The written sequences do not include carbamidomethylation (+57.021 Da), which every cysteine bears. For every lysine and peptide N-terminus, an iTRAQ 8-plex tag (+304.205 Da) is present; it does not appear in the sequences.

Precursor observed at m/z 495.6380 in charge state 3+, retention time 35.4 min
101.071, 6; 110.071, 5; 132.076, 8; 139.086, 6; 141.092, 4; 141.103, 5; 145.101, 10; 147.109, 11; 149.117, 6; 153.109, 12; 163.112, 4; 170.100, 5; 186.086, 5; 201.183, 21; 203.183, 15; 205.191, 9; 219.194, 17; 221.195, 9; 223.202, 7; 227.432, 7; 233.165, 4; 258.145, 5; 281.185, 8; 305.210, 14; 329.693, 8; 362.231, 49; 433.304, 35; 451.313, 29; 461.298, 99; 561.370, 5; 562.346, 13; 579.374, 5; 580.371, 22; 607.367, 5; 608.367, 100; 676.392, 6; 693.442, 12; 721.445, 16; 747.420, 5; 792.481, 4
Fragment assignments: {"451.313": "y1+", "579.374": "y2+", "562.346": "y7++", "362.231": "b1+", "461.298": "b2+", "608.367": "b3+", "721.445": "b4+", "792.481": "b5+", "676.392": "y3-NH3+", "747.420": "y4-NH3+", "433.304": "a2+", "580.371": "a3+", "186.086": "internal-AN", "101.071": "imm Q", "305.210": "intact tag"}
Match: GVFLANQK
How sure: 99%
Formula: C54[13C]14H113N17[15N]2O17; Error: -3.4 ppm; Intensity explained: 67%; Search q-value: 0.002; Neutral mass: 1483.892 Da

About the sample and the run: Organism: Capra hircus. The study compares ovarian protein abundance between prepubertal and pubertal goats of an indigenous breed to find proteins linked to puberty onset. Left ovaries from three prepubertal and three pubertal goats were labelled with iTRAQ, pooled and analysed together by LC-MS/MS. Sample details: strain: Anhui white goat; material: ovary; itraq mix: prepubertal and pubertal ovaries. Protease: trypsin. Data acquired on Q Exactive HF.